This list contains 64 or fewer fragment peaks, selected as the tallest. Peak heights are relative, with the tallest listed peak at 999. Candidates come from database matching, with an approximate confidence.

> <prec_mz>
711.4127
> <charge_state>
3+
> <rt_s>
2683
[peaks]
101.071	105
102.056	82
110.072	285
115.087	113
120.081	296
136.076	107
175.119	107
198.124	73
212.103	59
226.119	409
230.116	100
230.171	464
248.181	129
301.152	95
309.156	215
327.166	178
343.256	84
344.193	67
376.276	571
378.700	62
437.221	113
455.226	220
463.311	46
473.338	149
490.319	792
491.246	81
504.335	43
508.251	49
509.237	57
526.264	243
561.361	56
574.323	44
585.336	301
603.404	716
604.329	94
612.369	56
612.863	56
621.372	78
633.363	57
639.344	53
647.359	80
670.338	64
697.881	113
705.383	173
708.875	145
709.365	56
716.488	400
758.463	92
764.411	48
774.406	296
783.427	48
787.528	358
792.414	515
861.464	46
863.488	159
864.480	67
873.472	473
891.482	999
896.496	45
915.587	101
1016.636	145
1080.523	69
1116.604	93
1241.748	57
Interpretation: (tmt)-C(cam)TLTSVPQTQALLNK(tmt) - 0.99
Molecular formula: C87[13C]8H164N22[15N]2O28S | Calculated mass: 2131.2077 Da | Error: +4.0 ppm | From protein: SEC24 homolog A, COPII coat complex component (Sec24a, D3ZZA8) | Protein positions: 384-398 | Organism: Rattus norvegicus
Fragment ions: b6 = 891.48; y2 = 490.32; y3 = 603.40; y1 = 376.28; b5 = 792.41; b6-H2O = 873.47; intact tag = 230.17; internal PQ = 226.12; y4 = 716.49; y5 = 787.53; b5-H2O = 774.41; internal PQTQA = 526.26; internal PQTQ = 455.23; internal PQT-H2O = 309.16; internal PQT = 327.17; b4 = 705.38; y14-NH3++ = 863.49; y7 = 1016.64; immonium Q = 101.07; y6 = 915.59; internal QT = 230.12; internal TQA = 301.15; b3 = 604.33; b8 = 1116.60; b2 = 491.25; y9++ = 621.37; internal PQ-CO = 198.12; internal QT-H2O = 212.10; y9 = 1241.75; y9-H2O++ = 612.37; y9-NH3++ = 612.86; internal PQTQAL = 639.34

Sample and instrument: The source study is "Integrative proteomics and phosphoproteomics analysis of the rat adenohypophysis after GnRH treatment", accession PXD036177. Sample organism: Rattus norvegicus. Sample details: material: adenohypophysis; multiplexed conditions: negative control and GnRH (gonadorelin) treated. The proteins were cleaved with trypsin. Data were collected with HCD fragmentation on Q Exactive HF.